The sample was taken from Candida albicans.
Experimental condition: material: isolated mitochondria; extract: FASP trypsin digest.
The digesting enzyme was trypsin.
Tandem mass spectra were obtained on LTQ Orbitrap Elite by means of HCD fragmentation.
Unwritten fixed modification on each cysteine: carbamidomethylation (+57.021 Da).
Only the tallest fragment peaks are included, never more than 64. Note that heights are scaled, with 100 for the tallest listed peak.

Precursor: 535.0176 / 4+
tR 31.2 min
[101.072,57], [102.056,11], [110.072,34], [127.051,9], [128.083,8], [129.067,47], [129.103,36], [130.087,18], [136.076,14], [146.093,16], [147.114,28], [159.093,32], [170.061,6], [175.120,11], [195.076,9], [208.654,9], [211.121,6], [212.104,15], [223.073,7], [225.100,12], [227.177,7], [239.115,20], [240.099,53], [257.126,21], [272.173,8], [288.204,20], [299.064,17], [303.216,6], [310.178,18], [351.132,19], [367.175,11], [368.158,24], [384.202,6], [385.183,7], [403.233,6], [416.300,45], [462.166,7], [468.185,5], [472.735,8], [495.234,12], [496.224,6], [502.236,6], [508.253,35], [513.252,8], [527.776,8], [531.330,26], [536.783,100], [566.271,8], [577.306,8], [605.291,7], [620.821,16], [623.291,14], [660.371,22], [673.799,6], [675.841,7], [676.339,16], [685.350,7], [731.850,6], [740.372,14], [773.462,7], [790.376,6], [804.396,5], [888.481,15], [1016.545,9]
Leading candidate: QQQQQQQSHQDLEDLRK, probability 0.99
Theoretical neutral mass: 2136.0308 Da
Error: +4.9 ppm
Explained intensity: 54%
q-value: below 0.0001
Protein: Mitochondrial inner-membrane-bound regulator family protein (FOB64_006670, A0A8H6BTY8)
Position in protein: 480-496
Matched peaks:
101.072: a_1
240.099: b_2-17
416.300: y_3
129.103: y_1-18
110.072: imm(H)
147.114: y_1
531.330: y_4
368.158: b_3-17
660.371: y_5
257.126: b_2
239.115: b_2-18
130.087: y_1-17
676.339: y_11-17^2
620.821: y_10^2
888.481: y_7
740.372: y_12-17^2
623.291: b_5-18
225.100: SH internal
495.234: b_4-18
102.056: imm(E)
367.175: b_3-18
1016.545: y_8
208.654: y_3^2
577.306: y_9^2
385.183: b_3
773.462: y_6
675.841: y_11-18^2
303.216: y_2
673.799: b_11-18^2
468.185: SHQD internal
804.396: y_13-17^2